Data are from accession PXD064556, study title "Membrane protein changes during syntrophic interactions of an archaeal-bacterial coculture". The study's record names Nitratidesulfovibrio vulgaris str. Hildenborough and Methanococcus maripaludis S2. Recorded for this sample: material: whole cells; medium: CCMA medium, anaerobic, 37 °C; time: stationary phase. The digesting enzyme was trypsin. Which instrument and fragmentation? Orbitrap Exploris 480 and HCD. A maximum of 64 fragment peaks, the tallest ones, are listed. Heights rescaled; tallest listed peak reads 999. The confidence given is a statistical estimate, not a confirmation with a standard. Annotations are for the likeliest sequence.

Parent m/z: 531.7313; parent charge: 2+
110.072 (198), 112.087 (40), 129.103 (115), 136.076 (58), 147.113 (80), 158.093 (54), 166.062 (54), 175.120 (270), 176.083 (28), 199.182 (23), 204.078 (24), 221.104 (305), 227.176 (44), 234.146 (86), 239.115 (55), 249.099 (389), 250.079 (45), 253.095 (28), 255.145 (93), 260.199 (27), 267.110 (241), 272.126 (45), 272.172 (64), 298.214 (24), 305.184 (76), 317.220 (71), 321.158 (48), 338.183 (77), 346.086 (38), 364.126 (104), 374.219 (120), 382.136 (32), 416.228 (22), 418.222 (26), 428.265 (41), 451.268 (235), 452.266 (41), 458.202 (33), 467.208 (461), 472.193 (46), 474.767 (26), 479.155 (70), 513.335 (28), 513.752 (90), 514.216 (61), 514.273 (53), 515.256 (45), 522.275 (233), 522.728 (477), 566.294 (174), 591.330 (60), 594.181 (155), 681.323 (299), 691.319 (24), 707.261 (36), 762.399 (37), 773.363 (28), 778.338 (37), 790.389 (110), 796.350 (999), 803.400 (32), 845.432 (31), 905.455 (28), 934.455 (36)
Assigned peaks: 796.350 y6, 522.728 prec-H2O 2+, 467.208 y7 2+, 249.099 b2-H2O, 681.323 y5, 175.120 y1, 267.110 b2, 451.268 y3, 110.072 Imm-H, 566.294 y4, 594.181 b5-H2O, 364.126 b3-H2O, 338.183 y2, 479.155 b4-H2O, 136.076 Imm-Y, 239.115 a2, 158.093 y1-NH3, 321.158 y2-NH3, 112.087 Imm-R-NH3, 346.086 int(DDD), 778.338 y6-H2O, 707.261 b6-H2O, 458.202 y7-H2O 2+, 382.136 b3, 253.095 int(HD)
Possible peptides:
1. EHDDDLYR (prob. 99%)
PTMs: none
Formula: C44H63N13O18
Monoisotopic mass: 1061.4414 Da
Precursor mass error: +6.2 ppm
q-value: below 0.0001
Species: Nitratidesulfovibrio vulgaris
Measured neutral mass: 1061.448 Da
Apparently also in the isolation window: QADRYGVPR [z=2] - 272.172 y2, 428.265 y4, 591.330 y5, 691.319 b6, 790.389 b7